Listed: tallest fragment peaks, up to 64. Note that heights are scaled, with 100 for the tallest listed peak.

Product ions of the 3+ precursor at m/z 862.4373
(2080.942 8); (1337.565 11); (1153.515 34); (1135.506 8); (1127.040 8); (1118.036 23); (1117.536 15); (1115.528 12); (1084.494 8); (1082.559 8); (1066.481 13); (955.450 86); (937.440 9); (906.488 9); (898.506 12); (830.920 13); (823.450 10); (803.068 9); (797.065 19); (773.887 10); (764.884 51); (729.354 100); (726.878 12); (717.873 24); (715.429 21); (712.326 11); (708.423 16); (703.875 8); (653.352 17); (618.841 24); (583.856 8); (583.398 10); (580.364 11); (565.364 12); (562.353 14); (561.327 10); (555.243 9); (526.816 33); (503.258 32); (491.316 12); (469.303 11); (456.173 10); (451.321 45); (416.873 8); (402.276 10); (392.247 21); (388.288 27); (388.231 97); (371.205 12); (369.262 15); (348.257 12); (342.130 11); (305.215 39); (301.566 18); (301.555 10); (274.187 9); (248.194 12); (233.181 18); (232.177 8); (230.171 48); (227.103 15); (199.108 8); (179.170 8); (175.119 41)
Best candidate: [TMTpro]-SVAGK[TMTpro]DDNADT[Phospho]DQEK[TMTpro]
Match confidence: fairly high
PTMs: a TMTpro tag on the N-terminus, a TMTpro tag on K5, phosphorylation on T11 and a TMTpro tag on K15 | Monoisotopic mass: 2584.2839 Da | Matched intensity: 14% | Bonds covered: 8 of 14 | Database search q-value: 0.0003 | Protein match: Kinesin-like protein KIF21A (Kif21a, Q9QXL2) | Protein positions: 571-585 | Taxon: Mus musculus
Peak assignments:
- 451.321: y1
- 580.364: y2
- 708.423: y3
- 823.450: y4
- 392.247: b1
- 491.316: b2
- 562.353: b3
- 583.856: b6++
- 906.488: y5-H3PO4
- 305.215: intact tag

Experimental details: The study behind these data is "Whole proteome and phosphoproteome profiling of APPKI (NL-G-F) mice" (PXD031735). The sample originates from Mus musculus. Sample details: material: brain. Enzyme used for proteolysis: trypsin. Fragmentation by HCD; spectra measured on Q Exactive HF.